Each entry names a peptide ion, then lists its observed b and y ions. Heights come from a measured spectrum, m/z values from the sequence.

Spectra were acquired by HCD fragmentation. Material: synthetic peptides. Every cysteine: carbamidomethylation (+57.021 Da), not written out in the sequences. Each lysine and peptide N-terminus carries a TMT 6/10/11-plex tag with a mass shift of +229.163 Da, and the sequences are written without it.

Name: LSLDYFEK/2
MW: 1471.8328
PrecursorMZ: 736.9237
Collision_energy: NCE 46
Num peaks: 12
343.254 72 b1
376.276 41 y1
430.286 64 b2
505.318 18 y2
543.370 12 b3
652.387 13 y3
658.397 100 b4
815.450 9 y4
821.461 9 b5
930.477 2 y5
968.529 2 b6
1130.593 1 y7

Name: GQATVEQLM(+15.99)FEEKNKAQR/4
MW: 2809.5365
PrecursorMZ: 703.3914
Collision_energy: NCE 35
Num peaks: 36
175.119 23 y1
287.192 8 b1
303.178 3 y2
366.240 1 y4++
374.215 6 y3
401.596 10 y6+++
415.250 33 b2
423.261 3 y5++
444.610 8 y7+++
486.287 50 b3
487.624 3 y8+++
536.647 8 y9+++
587.335 100 b4
601.890 9 y6++
623.354 4 y11+++
666.412 15 y7++
686.403 68 b5
709.054 3 y13+++
730.933 15 y8++
799.438 1 y16+++
804.467 38 y9++
815.446 67 b6
836.796 1 b16+++
877.985 9 y10++
879.482 8 b17+++
934.527 8 y11++
943.505 40 b7
998.556 3 y12++
1056.589 8 b8
1063.077 5 y13++
1112.612 3 y14++
1198.654 1 y16++
1202.773 1 y6
1219.172 4 b15++
1331.816 1 y7
1460.859 1 y8

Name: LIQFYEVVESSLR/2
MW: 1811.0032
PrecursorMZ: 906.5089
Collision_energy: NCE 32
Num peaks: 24
175.119 34 y1
288.203 5 y2
343.254 100 b1
375.235 4 y3
456.338 70 b2
462.267 52 y4
584.397 49 b3
591.310 10 y5
690.378 12 y6
731.465 31 b4
789.446 24 y7
894.529 20 b5
918.489 17 y8
1023.571 40 b6
1081.552 35 y9
1122.640 32 b7
1221.708 21 b8
1228.621 45 y10
1350.751 24 b9
1356.679 65 y11
1437.783 5 b10
1469.763 65 y12
1524.815 3 b11
1637.899 5 b12

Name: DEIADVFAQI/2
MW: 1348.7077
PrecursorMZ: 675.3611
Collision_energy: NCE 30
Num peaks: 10
260.160 21 y2
331.198 8 y3
474.240 4 b2
478.266 3 y4
587.324 6 b3
658.361 6 b4
773.388 64 b5
872.456 100 b6
1019.525 36 b7
1090.562 36 b8

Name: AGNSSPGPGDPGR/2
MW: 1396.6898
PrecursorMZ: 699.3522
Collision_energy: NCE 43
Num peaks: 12
175.119 19 y1
232.140 1 y2
301.207 4 b1
329.193 100 y3
358.229 3 b2
472.272 6 b3
559.304 8 b4
646.336 12 b5
752.369 2 y8
800.410 4 b7
954.484 1 b9
1069.511 9 b10